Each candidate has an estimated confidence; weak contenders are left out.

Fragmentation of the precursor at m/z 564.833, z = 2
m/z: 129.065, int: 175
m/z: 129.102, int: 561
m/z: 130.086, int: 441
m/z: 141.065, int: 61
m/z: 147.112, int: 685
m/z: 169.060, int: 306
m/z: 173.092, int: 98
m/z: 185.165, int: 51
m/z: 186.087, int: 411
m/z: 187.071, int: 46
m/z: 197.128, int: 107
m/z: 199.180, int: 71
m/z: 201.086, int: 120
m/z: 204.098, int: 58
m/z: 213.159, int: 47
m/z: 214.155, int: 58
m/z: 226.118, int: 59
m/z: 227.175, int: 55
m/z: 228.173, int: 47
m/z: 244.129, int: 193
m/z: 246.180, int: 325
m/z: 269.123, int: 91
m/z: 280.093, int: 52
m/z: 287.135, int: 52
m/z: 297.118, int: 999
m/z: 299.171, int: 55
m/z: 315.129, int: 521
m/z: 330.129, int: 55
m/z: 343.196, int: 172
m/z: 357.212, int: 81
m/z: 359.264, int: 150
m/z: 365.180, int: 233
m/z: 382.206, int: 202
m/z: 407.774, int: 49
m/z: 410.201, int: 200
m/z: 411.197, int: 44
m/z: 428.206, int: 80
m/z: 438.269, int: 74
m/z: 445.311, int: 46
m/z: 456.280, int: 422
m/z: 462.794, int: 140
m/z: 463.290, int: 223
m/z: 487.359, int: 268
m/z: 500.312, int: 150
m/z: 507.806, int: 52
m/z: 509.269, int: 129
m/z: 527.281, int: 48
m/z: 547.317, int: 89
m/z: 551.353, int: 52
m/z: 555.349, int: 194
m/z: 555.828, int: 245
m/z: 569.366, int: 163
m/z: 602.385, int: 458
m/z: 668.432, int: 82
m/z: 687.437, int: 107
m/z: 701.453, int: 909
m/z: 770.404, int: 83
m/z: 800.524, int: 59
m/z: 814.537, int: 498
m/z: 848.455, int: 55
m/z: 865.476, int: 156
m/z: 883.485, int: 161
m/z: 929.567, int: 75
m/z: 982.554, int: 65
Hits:
#1 EGQIVDKIVK (confident, 99%)
Elemental formula: C50H89N13O16
Bonds covered: 9 of 9
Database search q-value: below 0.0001
Residues whose order the peaks leave open: none
Matched peaks:
b3-H2O: 297.118
y6: 701.453
y1: 147.112
y1-H2O: 129.102
b3: 315.129
y7: 814.537
y5: 602.385
y1-NH3: 130.086
IVDK internal: 456.280
GQ internal: 186.087
y2: 246.180
b2-H2O: 169.060
y4: 487.359
precursor-H2O²⁺: 555.828
y8-NH3²⁺: 463.290
b4-H2O: 410.201
DK internal: 244.129
VDK internal: 343.196
b8: 883.485
b8-H2O: 865.476
y9²⁺: 500.312
y3: 359.264
y8-H2O²⁺: 462.794
b5-H2O: 509.269
b7: 770.404
DKI internal: 357.212
b9: 982.554
GQI internal: 299.171
a3: 287.135
IV-CO internal: 185.165
y7²⁺: 407.774
b5: 527.281
IV internal: 213.159
b2: 187.071

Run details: Peptides were produced with trypsin as the protease. The measurements used Orbitrap Exploris 480 as the mass spectrometer and HCD for fragmentation.